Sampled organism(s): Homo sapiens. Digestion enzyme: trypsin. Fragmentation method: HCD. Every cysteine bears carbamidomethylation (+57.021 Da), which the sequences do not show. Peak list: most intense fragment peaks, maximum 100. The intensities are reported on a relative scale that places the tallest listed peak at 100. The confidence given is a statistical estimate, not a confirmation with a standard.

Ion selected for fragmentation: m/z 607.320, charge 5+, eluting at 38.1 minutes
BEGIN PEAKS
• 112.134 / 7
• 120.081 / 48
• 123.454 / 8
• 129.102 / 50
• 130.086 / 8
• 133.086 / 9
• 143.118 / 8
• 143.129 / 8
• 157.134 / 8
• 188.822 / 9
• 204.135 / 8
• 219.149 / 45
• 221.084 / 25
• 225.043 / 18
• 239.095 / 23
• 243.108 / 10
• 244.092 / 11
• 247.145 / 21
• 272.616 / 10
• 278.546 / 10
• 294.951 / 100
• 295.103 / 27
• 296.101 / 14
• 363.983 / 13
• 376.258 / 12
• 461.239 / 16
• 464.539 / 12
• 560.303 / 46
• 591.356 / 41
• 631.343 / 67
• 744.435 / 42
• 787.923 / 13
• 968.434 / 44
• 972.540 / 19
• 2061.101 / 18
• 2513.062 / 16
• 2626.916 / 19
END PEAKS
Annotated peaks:
* 204.135 = y2+ +GK
* 461.239 = y4+ +QE
* 560.303 = y5+ +V
* 631.343 = y6+ +A
* 744.435 = y7+ +L
* 972.540 = y9+ +DI
* 129.102 = y1-H2O+
* 130.086 = y1-NH3+
Suggested sequence: KVVEINHEDLGHDHVSHLDILAVQEGK isolated at M+1, 0.60
Precursor neutral mass: 3031.564 Da (M+1 peak)